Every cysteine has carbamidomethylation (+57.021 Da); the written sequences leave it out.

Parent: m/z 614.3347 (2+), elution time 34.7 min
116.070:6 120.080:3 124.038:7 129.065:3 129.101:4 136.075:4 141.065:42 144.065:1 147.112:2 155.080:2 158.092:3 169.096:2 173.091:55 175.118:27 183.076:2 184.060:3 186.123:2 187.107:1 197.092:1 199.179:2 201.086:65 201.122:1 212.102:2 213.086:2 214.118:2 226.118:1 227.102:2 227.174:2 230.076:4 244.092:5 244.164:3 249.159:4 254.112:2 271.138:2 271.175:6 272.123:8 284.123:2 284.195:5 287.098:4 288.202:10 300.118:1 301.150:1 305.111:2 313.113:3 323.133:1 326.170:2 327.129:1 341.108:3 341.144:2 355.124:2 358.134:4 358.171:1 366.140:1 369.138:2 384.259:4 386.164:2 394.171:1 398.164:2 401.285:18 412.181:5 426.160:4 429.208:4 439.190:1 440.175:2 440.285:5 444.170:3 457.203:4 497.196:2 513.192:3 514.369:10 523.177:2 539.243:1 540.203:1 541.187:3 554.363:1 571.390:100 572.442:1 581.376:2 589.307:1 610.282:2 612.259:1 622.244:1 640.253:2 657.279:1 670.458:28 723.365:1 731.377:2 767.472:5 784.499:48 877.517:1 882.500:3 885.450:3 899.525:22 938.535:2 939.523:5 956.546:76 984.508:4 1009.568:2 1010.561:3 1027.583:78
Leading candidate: GE[Methyl]AGDNVGLLLR
Chance of being right: 0.90
Monoisotopic mass: 1226.6619 Da
Error: -5.7 ppm
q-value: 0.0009
Taxon: Flavobacterium johnsoniae
Measured neutral mass: 1226.655 Da
Peak identities: y(5) at 571.39; y(10) at 1027.58; y(9) at 956.55; b(2) at 201.09; a(2) at 173.09; y(7) at 784.50; y(6) at 670.46; y(1) at 175.12; y(8) at 899.53; y(3) at 401.29; y(4) at 514.37; y(2) at 288.20; b(3) at 272.12; y(2)-NH3 at 271.18; internal AGD at 244.09; y(9)-NH3 at 939.52; internal GLL at 284.20; y(7)-NH3 at 767.47; b(5)-H2O at 426.16; y(3)-NH3 at 384.26; internal GDN at 287.10; internal AGDN at 358.13; internal DN at 230.08; y(10)-NH3 at 1010.56; b(6)-NH3 at 541.19; internal AG at 129.07; y(8)-NH3 at 882.50; y(1)-NH3 at 158.09; b(5) at 444.17; y(10)-H2O at 1009.57; internal LL at 227.17; b(7)-NH3 at 640.25; b(3)-H2O at 254.11; internal LL-CO at 199.18; internal GDNV at 386.16; internal NVG at 271.14; y(9)-H2O at 938.54; internal NV-CO at 186.12; internal NV at 214.12; b(2)-H2O at 183.08; b(6)-H2O at 540.20; b(7) at 657.28; y(5)-NH3 at 554.36

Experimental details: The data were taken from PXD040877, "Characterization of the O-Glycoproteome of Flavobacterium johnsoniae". Source organism: Flavobacterium johnsoniae UW101. The sample: strain: UW101; material: soluble fraction; extract: SDS-PAGE gel bands, trypsin digest. The proteins were cleaved with trypsin. Data were collected on Orbitrap Fusion Lumos.